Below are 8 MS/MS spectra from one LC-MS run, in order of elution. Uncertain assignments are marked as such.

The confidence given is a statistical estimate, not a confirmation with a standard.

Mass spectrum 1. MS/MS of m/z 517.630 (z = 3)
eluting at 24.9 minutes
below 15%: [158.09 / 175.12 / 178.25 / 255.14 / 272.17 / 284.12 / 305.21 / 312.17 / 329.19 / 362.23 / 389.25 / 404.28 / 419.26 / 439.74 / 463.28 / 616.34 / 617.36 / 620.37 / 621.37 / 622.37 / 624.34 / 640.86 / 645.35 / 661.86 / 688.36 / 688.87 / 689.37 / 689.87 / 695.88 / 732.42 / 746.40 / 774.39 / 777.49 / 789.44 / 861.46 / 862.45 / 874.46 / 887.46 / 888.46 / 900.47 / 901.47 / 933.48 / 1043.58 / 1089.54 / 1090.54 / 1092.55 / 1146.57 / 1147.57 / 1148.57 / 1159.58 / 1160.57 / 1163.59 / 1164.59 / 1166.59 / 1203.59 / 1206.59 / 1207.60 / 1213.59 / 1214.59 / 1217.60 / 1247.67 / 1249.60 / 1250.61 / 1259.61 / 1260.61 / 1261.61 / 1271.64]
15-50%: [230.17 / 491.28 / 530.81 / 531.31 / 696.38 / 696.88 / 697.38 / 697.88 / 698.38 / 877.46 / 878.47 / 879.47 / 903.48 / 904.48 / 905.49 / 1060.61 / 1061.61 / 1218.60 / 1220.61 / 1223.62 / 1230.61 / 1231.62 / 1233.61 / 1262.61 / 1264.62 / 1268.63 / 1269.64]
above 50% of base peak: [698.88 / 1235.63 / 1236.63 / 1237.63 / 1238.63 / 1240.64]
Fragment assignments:
175.12 → y1 +R
272.17 → y2 +P
329.19 → y3 +G
1060.61 → y7
530.81 → y7++
362.23 → b1 +[TMTpro]-G
491.28 → b2 +E
158.09 → y1-NH3
255.14 → y2-NH3
312.17 → y3-NH3
1043.58 → y7-NH3
463.28 → a2
305.21 → intact tag
531.31 → y7++ iso1
1061.61 → y7 iso1
Sequence: [TMTpro]-GEP[Oxidation]GEK[TMTpro]GPR
Probability correct: 0.20
Also possible: [TMTpro]-GEPGEK[TMTpro]GP[Oxidation]R - 0.05; none of these - 0.75
The fragments leave the site open.

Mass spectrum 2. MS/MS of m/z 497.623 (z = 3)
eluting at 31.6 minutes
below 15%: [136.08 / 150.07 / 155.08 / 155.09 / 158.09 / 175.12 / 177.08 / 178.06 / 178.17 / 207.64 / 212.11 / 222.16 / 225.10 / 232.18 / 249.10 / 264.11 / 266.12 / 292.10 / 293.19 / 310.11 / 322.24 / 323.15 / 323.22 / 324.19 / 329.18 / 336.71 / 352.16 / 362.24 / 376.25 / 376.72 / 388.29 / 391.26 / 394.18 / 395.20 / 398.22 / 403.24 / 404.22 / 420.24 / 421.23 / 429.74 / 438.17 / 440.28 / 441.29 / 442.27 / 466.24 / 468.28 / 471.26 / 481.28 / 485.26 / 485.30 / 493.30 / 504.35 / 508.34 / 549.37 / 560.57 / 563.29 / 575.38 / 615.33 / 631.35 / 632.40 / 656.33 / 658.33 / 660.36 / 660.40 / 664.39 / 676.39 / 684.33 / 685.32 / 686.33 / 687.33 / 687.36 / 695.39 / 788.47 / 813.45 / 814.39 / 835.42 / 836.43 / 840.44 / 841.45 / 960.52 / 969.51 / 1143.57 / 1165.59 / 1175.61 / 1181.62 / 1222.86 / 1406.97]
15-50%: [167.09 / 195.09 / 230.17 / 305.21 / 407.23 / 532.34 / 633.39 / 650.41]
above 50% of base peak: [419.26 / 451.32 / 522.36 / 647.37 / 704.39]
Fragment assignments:
451.32 → y1 +K[TMTpro]
522.36 → y2 +A
650.41 → y3 +Q
419.26 → b1 +[TMTpro]-N
532.34 → b2 +I
647.37 → b3 +N[Deamidated]
704.39 → b4 +G
841.45 → b5 +H
421.23 → b5++
969.51 → b6 +Q
485.26 → b6++
632.40 → y3-H2O
633.39 → y3-NH3
687.36 → b4-NH3
391.26 → a1
504.35 → a2
676.39 → a4
813.45 → a5
167.09 → int. GH-CO
195.09 → int. GH
266.12 → int. HQ
310.11 → int. N[Deamidated]GH
323.15 → int. GHQ
394.18 → int. GHQA
438.17 → int. N[Deamidated]GHQ
305.21 → intact tag
Sequence: [TMTpro]-NIN[Deamidated]GHQAK[TMTpro]
Probability correct: 0.99

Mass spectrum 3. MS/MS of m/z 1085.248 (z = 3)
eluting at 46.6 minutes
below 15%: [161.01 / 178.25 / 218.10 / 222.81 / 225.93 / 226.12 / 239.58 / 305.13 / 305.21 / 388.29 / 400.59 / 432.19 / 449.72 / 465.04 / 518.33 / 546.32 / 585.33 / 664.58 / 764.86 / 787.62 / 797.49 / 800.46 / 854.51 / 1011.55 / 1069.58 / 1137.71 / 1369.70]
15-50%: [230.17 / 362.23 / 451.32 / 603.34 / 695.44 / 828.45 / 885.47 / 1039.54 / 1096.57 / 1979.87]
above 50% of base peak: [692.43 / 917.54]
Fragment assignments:
451.32 → y1 +K[TMTpro]
692.43 → y4 +PGS
917.54 → y7 +PGA
362.23 → b1 +[TMTpro]-G
546.32 → b3 +PS
603.34 → b4 +G
828.45 → b6 +PQ
885.47 → b7 +G
1039.54 → b9 +PG
1096.57 → b10 +G
585.33 → b4-H2O
518.33 → a3
800.46 → a6
1011.55 → a9
226.12 → int. PQ
797.49 → int. PP[Oxidation]GPK[TMTpro]
854.51 → int. PP[Oxidation]GPK[TMTpro]G
305.21 → intact tag
Sequence: [TMTpro]-GPSGPQGPGGPP[Oxidation]GPK[TMTpro]GNSGEPGAPGSK[TMTpro]
Probability correct: 0.30
Also possible: none of these - 0.70

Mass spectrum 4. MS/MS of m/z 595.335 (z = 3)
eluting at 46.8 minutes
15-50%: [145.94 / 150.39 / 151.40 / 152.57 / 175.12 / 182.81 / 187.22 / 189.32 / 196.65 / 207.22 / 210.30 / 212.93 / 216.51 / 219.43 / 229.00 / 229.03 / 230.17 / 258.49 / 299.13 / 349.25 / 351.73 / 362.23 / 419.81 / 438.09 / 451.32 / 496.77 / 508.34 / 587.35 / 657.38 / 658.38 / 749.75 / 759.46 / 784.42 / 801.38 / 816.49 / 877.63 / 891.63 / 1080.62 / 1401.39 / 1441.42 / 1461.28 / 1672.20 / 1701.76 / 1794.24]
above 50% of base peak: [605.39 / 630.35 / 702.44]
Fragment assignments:
451.32 → y1 +K[TMTpro]
508.34 → y2 +G
605.39 → y3 +P
702.44 → y4 +P
351.73 → y4++
759.46 → y5 +G
362.23 → b1 +[TMTpro]-G
630.35 → b5
784.42 → b7 +PG
299.13 → int. GP[Oxidation]Q
Sequence: [TMTpro]-GGPGGPGP[Oxidation]QGPPGK[TMTpro]
Probability correct: 0.65
Also possible: [TMTpro]-GGPGGP[Oxidation]GPQGPPGK[TMTpro] - 0.10; none of these - 0.25
The fragments leave the site open.

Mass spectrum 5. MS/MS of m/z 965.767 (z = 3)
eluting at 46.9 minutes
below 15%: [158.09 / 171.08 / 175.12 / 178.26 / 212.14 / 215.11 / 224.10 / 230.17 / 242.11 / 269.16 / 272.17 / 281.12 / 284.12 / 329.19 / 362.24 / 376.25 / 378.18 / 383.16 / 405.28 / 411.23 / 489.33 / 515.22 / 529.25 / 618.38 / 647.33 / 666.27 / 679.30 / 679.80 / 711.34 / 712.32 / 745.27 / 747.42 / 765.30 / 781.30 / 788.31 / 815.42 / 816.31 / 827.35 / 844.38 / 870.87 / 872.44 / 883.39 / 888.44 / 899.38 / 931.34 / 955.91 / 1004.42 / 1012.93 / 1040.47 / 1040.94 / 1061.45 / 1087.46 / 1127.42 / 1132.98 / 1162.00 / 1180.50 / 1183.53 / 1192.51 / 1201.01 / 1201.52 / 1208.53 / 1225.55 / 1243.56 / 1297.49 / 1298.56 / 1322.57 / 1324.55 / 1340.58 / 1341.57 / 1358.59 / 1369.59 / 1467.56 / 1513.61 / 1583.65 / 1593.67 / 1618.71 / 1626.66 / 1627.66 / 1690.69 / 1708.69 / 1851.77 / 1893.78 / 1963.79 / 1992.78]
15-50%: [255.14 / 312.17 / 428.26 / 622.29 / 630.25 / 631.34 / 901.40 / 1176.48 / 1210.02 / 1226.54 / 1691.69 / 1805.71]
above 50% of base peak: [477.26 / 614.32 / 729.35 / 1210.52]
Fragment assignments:
175.12 → y1 +R
272.17 → y2 +P
329.19 → y3 +G
428.26 → y4 +V
614.32 → y6 +GE
729.35 → y7 +D
844.38 → y8 +D
901.40 → y9 +G
529.25 → y10++ +R
1243.56 → y12 +GE
622.29 → y12++
1358.59 → y13 +D
679.80 → y13++
870.87 → y17++
899.38 → y18++ +G
955.91 → y19++ +P[Oxidation]
1040.94 → y21++ +GP[Oxidation]
1132.98 → y23++ +PS
1210.02 → y25++ +PG
362.24 → b1 +[TMTpro]-G
477.26 → b2 +D
631.34 → b4 +PG
815.42 → b6 +PS
872.44 → b7 +G
158.09 → y1-NH3
255.14 → y2-NH3
312.17 → y3-NH3
411.23 → y4-NH3
711.34 → y7-H2O
712.32 → y7-NH3
827.35 → y8-NH3
883.39 → y9-H2O
1040.47 → y10-NH3
1225.55 → y12-H2O
1226.54 → y12-NH3
1340.58 → y13-H2O
1341.57 → y13-NH3
1513.61 → y15-NH3
1626.66 → y16-NH3
1893.78 → y19-NH3
1201.01 → y25-H2O++
171.08 → int. GP[Oxidation]
224.10 → int. GPS-H2O
242.11 → int. GPS
284.12 → int. GP[Oxidation]P[Oxidation]
383.16 → int. PP[Oxidation]GD
1201.52 → y25-H2O++ iso1
1210.52 → y25++ iso1
1627.66 → y16-NH3 iso1
Sequence: [TMTpro]-GDPGPSGP[Oxidation]P[Oxidation]GPP[Oxidation]GDDGERGDDGEVGPR
Probability correct: 0.70
Also possible: none of these - 0.30

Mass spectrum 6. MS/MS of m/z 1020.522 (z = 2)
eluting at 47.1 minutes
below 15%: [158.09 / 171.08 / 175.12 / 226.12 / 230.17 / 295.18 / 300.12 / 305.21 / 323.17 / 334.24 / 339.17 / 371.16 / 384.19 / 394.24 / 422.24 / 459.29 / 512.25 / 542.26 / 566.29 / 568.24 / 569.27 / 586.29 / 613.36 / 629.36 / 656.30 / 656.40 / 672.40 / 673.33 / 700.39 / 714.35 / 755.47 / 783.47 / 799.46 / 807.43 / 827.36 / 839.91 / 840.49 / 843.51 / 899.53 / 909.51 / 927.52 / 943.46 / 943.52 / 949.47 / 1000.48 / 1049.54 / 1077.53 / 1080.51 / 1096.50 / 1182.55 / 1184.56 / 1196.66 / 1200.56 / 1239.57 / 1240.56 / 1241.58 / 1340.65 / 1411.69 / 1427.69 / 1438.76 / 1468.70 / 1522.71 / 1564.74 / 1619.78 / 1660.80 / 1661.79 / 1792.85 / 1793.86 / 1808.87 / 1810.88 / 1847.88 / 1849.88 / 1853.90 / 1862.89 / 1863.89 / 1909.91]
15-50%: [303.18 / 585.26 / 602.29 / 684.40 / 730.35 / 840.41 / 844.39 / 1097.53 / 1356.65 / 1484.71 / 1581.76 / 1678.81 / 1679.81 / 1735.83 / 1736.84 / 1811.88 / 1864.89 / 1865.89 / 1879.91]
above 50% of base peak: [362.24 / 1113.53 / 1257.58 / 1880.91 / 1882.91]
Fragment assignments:
175.12 → y1 +R
303.18 → y3 +AG
602.29 → y6 +P[Oxidation]GE
673.33 → y7 +A
730.35 → y8 +G
844.39 → y9 +N
943.46 → y10 +V
1000.48 → y11 +G
1113.53 → y12 +P[Oxidation]
1200.56 → y13 +S
1257.58 → y14 +G
1356.65 → y15 +V
1427.69 → y16 +A
714.35 → y16++
1484.71 → y17 +G
1581.76 → y18 +P
1678.81 → y19 +P
839.91 → y19++
362.24 → b1 +[TMTpro]-G
459.29 → b2 +P
613.36 → b4 +PG
684.40 → b5 +A
783.47 → b6 +V
840.49 → b7 +G
927.52 → b8 +S
1196.66 → b11 +P[Oxidation]GV
1438.76 → b14 +NGA
158.09 → y1-NH3
585.26 → y6-NH3
656.30 → y7-NH3
827.36 → y9-NH3
1096.50 → y12-NH3
1182.55 → y13-H2O
1239.57 → y14-H2O
1240.56 → y14-NH3
1564.74 → y18-NH3
1660.80 → y19-H2O
1661.79 → y19-NH3
909.51 → b8-H2O
334.24 → a1
656.40 → a5
755.47 → a6
899.53 → a8
171.08 → int. P[Oxidation]G
226.12 → int. PGA
300.12 → int. P[Oxidation]GE
323.17 → int. PPGA
371.16 → int. AP[Oxidation]GE
384.19 → int. P[Oxidation]GVN
422.24 → int. PPGAV
512.25 → int. P[Oxidation]GVNGA
305.21 → intact tag
840.41 → y19++ iso1
1679.81 → y19 iso1
Sequence: [TMTpro]-GPPGAVGSP[Oxidation]GVNGAP[Oxidation]GEAGR
Probability correct: 0.75
Also possible: none of these - 0.25

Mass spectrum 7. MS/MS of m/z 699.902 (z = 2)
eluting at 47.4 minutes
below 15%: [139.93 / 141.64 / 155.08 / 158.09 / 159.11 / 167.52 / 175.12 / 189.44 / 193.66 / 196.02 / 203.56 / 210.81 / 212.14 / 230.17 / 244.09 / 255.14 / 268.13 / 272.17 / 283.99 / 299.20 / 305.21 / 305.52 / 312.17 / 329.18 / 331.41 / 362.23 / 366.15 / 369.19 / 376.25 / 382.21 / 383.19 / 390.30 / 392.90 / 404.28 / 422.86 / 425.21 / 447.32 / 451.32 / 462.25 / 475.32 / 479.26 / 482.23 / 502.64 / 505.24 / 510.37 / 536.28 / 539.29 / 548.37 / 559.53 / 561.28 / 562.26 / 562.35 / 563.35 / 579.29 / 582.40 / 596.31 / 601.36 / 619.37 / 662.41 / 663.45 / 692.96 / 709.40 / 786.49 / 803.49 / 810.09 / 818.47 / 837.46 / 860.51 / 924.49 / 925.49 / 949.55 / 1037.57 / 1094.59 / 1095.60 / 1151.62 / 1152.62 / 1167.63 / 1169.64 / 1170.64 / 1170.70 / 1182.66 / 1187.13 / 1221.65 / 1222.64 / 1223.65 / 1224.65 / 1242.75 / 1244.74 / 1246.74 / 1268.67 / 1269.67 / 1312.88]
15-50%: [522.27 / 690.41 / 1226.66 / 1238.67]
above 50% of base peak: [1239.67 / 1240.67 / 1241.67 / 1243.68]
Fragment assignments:
175.12 → y1 +R
272.17 → y2 +P
539.29 → y5 +PP[Oxidation]G
596.31 → y6 +G
709.40 → y7 +I
837.46 → y9 +GA
924.49 → y10 +S
1037.57 → y11 +I
362.23 → b1 +[TMTpro]-G
475.32 → b2 +I
562.35 → b3 +S
619.37 → b4 +G
690.41 → b5 +A
803.49 → b6 +I
860.51 → b7 +G
158.09 → y1-NH3
255.14 → y2-NH3
312.17 → y3-NH3
425.21 → y4-NH3
522.27 → y5-NH3
579.29 → y6-NH3
382.21 → y8-NH3++
601.36 → b4-H2O
447.32 → a2
662.41 → a5
268.13 → int. GPP[Oxidation]
329.18 → int. ISGA
305.21 → intact tag
925.49 → y10 iso1
Sequence: [TMTpro]-GISGAIGPP[Oxidation]GPR
Probability correct: 0.75
Also possible: none of these - 0.25

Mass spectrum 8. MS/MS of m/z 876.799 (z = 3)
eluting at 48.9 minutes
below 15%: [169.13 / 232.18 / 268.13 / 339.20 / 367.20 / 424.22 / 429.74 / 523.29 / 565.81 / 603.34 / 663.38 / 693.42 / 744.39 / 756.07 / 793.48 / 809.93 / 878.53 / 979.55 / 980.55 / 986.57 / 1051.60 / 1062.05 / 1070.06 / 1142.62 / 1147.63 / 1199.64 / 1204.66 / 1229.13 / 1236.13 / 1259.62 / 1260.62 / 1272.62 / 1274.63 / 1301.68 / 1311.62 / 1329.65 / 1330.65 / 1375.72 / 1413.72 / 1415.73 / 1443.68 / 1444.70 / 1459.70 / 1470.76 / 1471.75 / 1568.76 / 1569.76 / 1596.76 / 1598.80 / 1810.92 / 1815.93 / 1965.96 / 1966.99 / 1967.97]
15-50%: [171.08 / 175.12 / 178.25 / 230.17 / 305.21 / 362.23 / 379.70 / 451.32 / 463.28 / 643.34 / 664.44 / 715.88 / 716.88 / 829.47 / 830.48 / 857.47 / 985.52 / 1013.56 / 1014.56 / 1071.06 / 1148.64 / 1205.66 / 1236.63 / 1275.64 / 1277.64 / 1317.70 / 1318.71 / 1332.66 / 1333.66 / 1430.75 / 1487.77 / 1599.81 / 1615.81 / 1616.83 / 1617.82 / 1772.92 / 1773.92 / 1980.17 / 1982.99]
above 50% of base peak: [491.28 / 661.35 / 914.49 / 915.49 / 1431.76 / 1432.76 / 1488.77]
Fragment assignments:
175.12 → y1 +R
664.44 → y3 +GK[TMTpro]
793.48 → y4 +E
979.55 → y6 +GE
1147.63 → y8 +PA
1204.66 → y9 +G
1317.70 → y10 +P[Oxidation]
1430.75 → y11 +P[Oxidation]
715.88 → y11++
1487.77 → y12 +G
744.39 → y12++
362.23 → b1 +[TMTpro]-G
491.28 → b2 +E
661.35 → b4 +P[Oxidation]G
857.47 → b6 +PV
914.49 → b7 +G
1013.56 → b8 +V
565.81 → y8-NH3++
1413.72 → y11-NH3
1598.80 → y13-NH3
643.34 → b4-H2O
463.28 → a2
829.47 → a6
268.13 → int. P[Oxidation]GP
367.20 → int. P[Oxidation]GPV
424.22 → int. P[Oxidation]GPVG
523.29 → int. P[Oxidation]GPVGV
305.21 → intact tag
830.48 → a6 iso1
915.49 → b7 iso1
Sequence: [TMTpro]-GEP[Oxidation]GPVGVQGP[Oxidation]P[Oxidation]GPAGEEGK[TMTpro]R
Probability correct: 0.75
Also possible: none of these - 0.25

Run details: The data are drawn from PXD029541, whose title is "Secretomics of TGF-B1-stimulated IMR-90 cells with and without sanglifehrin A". The sample is from Homo sapiens. The study asks whether the natural product sanglifehrin A, which targets the collagen chaperone cyclophilin B, reduces collagen secretion by activated myofibroblasts. The secreted proteins of TGF-beta1-stimulated IMR-90 lung fibroblasts, with and without sanglifehrin A, were profiled by TMT-labelled quantitative proteomics. Each run holds a fraction of one multiplexed pool. Conditioned medium (secretome) of IMR-90 fibroblasts; trypsin digestion, TMT labelling, pooling and fractionation; LC-MS/MS on an Orbitrap Fusion Lumos. Sample details: strain: IMR-90; material: lung fibroblast culture supernatant (secretome); method: TMT multiplexed, Orbitrap Fusion Lumos; extract: tryptic peptides. The proteins had been digested by trypsin.